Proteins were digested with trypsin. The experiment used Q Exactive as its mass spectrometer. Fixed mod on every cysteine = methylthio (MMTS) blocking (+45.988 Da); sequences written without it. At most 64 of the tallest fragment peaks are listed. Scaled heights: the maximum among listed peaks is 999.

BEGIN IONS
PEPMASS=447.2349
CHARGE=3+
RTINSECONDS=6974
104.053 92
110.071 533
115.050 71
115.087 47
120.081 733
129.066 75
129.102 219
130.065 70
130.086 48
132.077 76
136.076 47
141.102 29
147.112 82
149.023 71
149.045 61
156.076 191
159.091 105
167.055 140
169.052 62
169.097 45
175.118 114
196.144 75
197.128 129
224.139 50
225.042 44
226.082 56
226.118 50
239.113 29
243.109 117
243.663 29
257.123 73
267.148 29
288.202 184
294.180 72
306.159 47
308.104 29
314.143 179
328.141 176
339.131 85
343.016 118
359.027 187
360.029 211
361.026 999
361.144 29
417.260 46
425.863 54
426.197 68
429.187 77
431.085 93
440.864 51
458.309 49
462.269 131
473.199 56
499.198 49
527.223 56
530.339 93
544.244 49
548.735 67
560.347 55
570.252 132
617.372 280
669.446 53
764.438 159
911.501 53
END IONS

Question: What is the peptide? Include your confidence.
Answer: NQWFFSK[GG]LR - 90%

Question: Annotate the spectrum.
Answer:
- imm F, 120.081
- imm W, 159.091
- y1+, 175.118
- b2-NH3+, 226.082
- b2+, 243.109
- y2+, 288.202
- b3+, 429.187
- y3+, 530.339
- y4+, 617.372
- y5+, 764.438
- y6+, 911.501

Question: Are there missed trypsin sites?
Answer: Missed cleavages: none.

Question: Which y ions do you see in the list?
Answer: y1, y2, y3, y4, y5 and y6.

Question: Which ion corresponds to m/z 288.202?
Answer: The peak at m/z 288.202 is assigned to y2+, which represents the last 2 residues (LR), charge 1+.

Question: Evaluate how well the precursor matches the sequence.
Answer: The calculated m/z is 447.2350, so the error is -0.3 ppm.